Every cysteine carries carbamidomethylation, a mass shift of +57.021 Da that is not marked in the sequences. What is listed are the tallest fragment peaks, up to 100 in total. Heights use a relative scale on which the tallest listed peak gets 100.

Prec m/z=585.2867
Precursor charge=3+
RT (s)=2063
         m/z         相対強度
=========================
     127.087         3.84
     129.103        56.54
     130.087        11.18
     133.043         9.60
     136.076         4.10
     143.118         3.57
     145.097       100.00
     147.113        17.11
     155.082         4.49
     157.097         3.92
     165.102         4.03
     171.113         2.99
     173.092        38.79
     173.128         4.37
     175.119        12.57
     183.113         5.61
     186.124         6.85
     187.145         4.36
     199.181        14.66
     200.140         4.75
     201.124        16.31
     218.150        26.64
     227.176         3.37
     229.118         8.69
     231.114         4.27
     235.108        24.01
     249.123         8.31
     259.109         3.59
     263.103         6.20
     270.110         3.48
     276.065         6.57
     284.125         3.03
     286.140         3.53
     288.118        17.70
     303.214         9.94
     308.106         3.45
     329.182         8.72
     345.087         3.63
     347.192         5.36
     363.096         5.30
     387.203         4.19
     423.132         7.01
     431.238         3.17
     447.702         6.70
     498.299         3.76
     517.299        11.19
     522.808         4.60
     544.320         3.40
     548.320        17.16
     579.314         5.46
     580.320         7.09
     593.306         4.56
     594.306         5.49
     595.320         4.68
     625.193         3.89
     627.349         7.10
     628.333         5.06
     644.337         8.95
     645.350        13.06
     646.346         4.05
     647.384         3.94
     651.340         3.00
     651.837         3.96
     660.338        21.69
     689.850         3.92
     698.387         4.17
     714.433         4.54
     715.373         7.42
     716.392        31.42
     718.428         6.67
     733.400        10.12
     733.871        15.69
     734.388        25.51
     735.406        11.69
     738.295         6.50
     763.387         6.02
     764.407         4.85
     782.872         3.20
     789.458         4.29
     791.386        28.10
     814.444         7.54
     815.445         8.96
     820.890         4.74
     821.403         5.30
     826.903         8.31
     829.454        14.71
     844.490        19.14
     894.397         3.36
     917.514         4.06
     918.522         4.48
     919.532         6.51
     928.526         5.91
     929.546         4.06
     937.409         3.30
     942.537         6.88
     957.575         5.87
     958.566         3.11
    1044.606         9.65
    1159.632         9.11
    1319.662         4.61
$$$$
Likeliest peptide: TADFCDSLKAQGLEAK 0.99
Molecular formula: C74H120N20O27S | Calculated monoisotopic mass: 1752.8352 Da | Explained intensity: 60% | Cleavages seen: 13 of 15 | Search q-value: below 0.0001 | Protein match: Glycerol kinase (glpK, A0A106IA74) | Residues: 108-123 | Precursor neutral mass: 1752.838 Da
Annotation: 129.103 y1-H2O, 130.087 y1-NH3, 133.043 imm C(cam), 143.118 internal GL-CO, 145.097 a2, 147.113 y1, 155.082 b2-H2O, 171.113 internal GL, 173.092 b2, 200.140 y2-H2O, 201.124 y2-NH3, 218.150 y2, 235.108 internal DF-CO, 263.103 internal DF, 270.110 b3-H2O, 276.065 internal CD, 288.118 b3, 308.106 internal FC, 329.182 y3-H2O, 345.087 internal CDS-H2O, 347.192 y3, 363.096 internal CDS, 423.132 internal DFC, 517.299 y5, 522.808 y10^2, 580.320 y11^2, 627.349 y6-H2O, 628.333 y6-NH3, 660.338 y12^2, 698.387 y7-H2O, 716.392 y7, 733.871 y13^2, 782.872 y14-NH3^2, 791.386 y14^2, 826.903 y15^2, 844.490 y8, 957.575 y9, 1044.606 y10, 1159.632 y11, 1319.662 y12

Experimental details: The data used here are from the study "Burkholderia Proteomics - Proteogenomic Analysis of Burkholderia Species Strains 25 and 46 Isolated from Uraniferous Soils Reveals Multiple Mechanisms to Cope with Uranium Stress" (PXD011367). The analysed material came from Burkholderia sp. H5.7(2011). The sample: strain: SRS-46; genome: SAMN08567954; material: cells; treatment: untreated (no uranium); dose: 0 µM uranium; time: 1 day; medium: 4 M medium with 0.04% yeast extract. Digestion enzyme: trypsin. Spectra from Q Exactive.